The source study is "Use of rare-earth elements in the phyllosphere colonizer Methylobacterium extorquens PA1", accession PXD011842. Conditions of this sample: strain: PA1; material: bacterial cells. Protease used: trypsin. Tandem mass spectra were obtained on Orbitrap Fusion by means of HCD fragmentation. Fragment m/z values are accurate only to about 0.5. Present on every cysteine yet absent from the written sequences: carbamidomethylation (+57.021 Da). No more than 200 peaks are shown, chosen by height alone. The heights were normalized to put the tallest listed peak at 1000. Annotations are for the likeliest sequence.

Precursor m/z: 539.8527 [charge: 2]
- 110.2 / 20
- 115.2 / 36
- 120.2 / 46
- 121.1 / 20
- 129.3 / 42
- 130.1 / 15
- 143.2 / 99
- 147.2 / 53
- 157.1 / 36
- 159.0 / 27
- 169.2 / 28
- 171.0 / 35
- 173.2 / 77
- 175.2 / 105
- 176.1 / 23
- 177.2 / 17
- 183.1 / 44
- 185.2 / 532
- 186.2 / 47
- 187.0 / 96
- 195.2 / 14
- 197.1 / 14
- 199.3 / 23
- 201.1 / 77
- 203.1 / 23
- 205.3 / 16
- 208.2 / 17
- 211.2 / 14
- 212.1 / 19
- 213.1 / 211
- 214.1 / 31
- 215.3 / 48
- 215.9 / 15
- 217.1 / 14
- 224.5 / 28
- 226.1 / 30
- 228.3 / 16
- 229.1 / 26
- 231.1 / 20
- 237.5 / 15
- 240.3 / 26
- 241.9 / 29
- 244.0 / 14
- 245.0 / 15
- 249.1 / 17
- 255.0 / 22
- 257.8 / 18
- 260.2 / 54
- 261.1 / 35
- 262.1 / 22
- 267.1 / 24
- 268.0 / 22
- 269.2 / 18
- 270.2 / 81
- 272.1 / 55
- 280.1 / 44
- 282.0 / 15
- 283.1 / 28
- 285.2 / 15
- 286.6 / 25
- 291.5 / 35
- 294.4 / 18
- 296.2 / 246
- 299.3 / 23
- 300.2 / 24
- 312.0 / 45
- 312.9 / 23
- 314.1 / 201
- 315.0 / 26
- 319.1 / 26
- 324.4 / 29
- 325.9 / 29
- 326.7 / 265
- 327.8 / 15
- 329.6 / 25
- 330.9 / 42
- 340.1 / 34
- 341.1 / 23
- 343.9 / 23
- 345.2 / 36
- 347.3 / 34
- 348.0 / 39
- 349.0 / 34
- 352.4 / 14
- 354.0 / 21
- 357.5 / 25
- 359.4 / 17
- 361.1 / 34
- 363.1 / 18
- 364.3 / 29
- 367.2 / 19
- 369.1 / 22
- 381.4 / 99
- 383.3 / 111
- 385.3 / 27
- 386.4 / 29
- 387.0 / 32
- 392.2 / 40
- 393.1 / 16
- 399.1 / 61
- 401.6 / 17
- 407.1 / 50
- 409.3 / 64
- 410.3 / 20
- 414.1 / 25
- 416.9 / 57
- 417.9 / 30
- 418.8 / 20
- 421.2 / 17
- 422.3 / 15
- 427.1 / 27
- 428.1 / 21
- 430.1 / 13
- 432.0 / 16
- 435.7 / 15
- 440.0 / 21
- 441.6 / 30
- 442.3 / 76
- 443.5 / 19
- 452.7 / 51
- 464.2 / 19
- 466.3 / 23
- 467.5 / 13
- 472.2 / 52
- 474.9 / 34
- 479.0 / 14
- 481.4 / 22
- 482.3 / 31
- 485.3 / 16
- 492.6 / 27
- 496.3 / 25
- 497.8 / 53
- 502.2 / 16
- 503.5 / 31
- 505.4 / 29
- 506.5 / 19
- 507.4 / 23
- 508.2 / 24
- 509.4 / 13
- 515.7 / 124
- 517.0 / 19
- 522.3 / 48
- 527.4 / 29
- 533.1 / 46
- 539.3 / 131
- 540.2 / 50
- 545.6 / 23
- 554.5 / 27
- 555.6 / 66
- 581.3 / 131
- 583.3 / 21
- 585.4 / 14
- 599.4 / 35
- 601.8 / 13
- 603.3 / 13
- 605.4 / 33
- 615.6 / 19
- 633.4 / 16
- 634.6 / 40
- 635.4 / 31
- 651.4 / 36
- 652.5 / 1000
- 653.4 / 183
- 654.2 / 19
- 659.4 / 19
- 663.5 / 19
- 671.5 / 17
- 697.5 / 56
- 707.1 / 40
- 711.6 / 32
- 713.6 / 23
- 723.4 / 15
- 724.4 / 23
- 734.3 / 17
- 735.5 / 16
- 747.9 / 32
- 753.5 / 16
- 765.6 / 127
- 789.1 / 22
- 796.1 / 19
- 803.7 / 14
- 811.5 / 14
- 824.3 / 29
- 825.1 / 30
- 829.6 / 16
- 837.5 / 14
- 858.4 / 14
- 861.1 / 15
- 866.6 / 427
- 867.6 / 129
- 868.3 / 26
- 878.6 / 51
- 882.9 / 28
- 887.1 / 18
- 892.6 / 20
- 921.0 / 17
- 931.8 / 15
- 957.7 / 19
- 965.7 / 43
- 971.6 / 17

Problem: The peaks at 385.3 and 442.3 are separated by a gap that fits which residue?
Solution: The two peaks differ by 57.0; this matches glycine (G), residue mass 57.0.

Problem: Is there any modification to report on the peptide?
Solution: The answer is no.

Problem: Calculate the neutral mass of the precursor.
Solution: By the relation M = (m/z − 1.00728) × 2, M is 1077.691 Da.

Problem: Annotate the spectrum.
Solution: y_6 at 652.5, a_2 at 185.2, y_8 at 866.6, y_6^2 at 326.7, b_3-18 at 296.2, b_2 at 213.1, b_3 at 314.1, y_6 isotope at 653.4, y_8 isotope at 867.6, y_7 at 765.6, y_7^2 at 383.3, y_1 at 175.2, y_4 at 442.3, y_9 at 965.7, y_3 at 385.3, y_4 isotope at 443.5

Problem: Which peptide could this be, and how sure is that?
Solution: IVTLPIGLPR (firm)

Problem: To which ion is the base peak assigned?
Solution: The ion y_6 gives the peak at m/z 652.5; it corresponds to the last 6 residues (PIGLPR), charge 1+.

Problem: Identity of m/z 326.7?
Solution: That's y_6^2 at m/z 326.7, in other words the last 6 residues (PIGLPR), charge 2+.

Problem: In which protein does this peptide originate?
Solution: M48 family metalloprotease (KEC54_07755, A0AAX3WM41), residues 652 to 661 (shared; other genes: 1).

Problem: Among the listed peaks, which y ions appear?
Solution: y1, y3, y4, y6, y7, y8 and y9.